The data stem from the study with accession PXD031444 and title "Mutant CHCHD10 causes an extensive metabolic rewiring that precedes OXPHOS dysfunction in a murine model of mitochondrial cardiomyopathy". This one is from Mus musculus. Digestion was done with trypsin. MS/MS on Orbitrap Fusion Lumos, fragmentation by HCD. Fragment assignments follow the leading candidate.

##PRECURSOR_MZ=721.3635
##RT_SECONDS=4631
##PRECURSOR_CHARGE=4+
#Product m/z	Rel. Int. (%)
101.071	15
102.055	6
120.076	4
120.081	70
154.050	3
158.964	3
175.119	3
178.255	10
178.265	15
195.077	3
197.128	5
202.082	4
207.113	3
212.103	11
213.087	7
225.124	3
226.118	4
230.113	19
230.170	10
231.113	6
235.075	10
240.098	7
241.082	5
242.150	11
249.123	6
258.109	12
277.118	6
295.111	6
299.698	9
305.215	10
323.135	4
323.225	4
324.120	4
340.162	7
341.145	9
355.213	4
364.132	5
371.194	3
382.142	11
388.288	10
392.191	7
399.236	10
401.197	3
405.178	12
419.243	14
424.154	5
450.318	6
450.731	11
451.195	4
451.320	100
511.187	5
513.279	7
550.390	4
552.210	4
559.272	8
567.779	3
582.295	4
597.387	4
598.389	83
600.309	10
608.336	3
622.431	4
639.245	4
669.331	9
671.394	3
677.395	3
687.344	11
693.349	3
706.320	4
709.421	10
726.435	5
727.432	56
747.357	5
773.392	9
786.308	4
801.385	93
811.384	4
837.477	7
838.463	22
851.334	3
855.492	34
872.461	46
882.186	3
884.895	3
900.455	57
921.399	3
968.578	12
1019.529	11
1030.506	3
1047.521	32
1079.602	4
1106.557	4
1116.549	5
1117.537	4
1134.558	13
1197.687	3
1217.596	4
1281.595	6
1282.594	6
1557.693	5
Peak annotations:
101.071	imm(Q)
102.055	imm(E)
120.081	imm(F)
202.082	SN internal
212.103	QT-H2O internal
230.113	QT internal
235.075	SM(ox) internal
240.098	EQ-H2O internal
242.150	QI internal
249.123	FE-CO internal
258.109	EQ internal
277.118	FE internal
295.111	M(ox)F internal
299.698	y2++
305.215	whole tag
355.213	y3-H2O++
364.132	FSM(ox)-H2O internal
371.194	IQE internal
382.142	FSM(ox) internal
392.191	b8-H2O++
399.236	b3
401.197	b8++
405.178	FEQ internal
419.243	y4-H2O++
424.154	M(ox)FE internal
450.731	b9++
451.320	y1
511.187	SM(ox)FE internal
513.279	b5
552.210	M(ox)FEQ internal
559.272	b11-NH3++
567.779	b11++
582.295	b6-H2O
598.389	y2
600.309	b6
669.331	b7-H2O
687.344	b7
706.320	b13-NH3++
709.421	y3-H2O
727.432	y3
773.392	a8
801.385	b8
837.477	y4-H2O
838.463	y4-NH3
855.492	y4
872.461	a9
884.895	b16-H2O++
900.455	b9
968.578	y5
1019.529	a10
1030.506	b10-NH3
1047.521	b10
1079.602	y6-NH3
1106.557	a11
1116.549	b11-H2O
1117.537	b11-NH3
1134.558	b11
1197.687	y7
1217.596	b12-CH4SO
1281.595	b12
1282.594	b12 isotope
1557.693	b14
Candidate peptides:
- RIEGGSSNVFSM(ox)FEQTQIQEFK(tmtpro) | confident, 99%
Modified residues: oxidation on M12 and a TMTpro tag on K22
Chemical formula: C120[13C]7H197N31[15N]2O41S
Precursor error: +0.3 ppm
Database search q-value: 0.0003
Precursor neutral mass: 2881.425 Da
Order taken from the database: R1-E3, F13-E14, T16-Q17